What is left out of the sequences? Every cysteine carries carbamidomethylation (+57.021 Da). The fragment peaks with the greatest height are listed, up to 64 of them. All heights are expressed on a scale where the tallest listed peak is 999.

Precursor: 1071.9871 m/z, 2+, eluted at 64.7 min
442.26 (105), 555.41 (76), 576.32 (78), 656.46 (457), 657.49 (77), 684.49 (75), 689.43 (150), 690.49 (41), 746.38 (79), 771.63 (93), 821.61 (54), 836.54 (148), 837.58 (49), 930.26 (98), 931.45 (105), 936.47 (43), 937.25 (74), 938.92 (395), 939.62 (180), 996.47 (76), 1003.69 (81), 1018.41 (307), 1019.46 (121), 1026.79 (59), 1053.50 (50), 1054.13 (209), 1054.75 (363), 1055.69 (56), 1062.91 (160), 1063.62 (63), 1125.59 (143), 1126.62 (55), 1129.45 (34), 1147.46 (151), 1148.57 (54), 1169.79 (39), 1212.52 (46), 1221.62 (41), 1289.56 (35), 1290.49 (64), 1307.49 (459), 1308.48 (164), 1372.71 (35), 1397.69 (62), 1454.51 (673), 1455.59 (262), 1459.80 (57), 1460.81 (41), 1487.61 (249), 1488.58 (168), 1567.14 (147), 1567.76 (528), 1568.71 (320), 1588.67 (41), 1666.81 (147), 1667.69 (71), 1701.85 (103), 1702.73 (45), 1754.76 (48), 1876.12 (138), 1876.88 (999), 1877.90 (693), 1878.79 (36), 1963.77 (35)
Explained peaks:
y3	442.26
y4	555.41
y5	656.46
y7	931.45
y8	1018.41
y9	1147.46
y10	1307.49
y11	1454.51
y12	1567.76
y13	1666.81
y15	1876.88
y15^2+	938.92
y16^2+	1003.69
b5	576.32
b6	689.43
b7	836.54
b8	996.47
b9	1125.59
b10	1212.52
b11	1372.71
b12	1487.61
b13	1588.67
b14	1701.85
y9-H2O	1129.45
y10-H2O	1289.56
y10-NH3	1290.49
prec-H2O^2+	1062.91
y5 isotope	657.49
b6 isotope	690.49
b7 isotope	837.58
y8 isotope	1019.46
b9 isotope	1126.62
y9 isotope	1148.57
y10 isotope	1308.48
y11 isotope	1455.59
b12 isotope	1488.58
y12 isotope	1568.71
y13 isotope	1667.69
b14 isotope	1702.73
y15 isotope	1877.90
Proposed sequence: HEPLVLFCESCDTLTCR[+6.0201] 0.99
PTMs: a heavy SILAC label on R17; Elemental formula: C83[13C]6H141N25O30S3; Calculated mass: 2141.9640 Da; Mass error: -2.0 ppm; Explained intensity: 79%; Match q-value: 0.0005; Taxon: Mus musculus; Observed mass: 2141.960 Da; Order taken from the database: P3-L4, T15-R17

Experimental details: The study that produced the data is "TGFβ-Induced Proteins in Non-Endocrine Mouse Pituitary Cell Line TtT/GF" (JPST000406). The sample originates from Mus musculus. The study asks which proteins are induced by TGFβ in the mouse pituitary cell line TtT/GF, which has folliculostellate and pericyte-like properties. SILAC was used: vehicle-treated cells in light medium were mixed with heavy-labelled cells treated with TGFβ or with the TGFβ receptor I inhibitor SB431542, in three experiments, with fractionated samples measured twice. Sample conditions: strain: TtT/GF; material: cultured cells; silac mix: vehicle (light) and SB431542 TGFβ receptor I inhibitor (heavy); fraction: fraction 4. Peptides were produced with trypsin as the protease. Spectra were acquired on LTQ Orbitrap. MS2 resolution: low (0.5 m/z tolerance).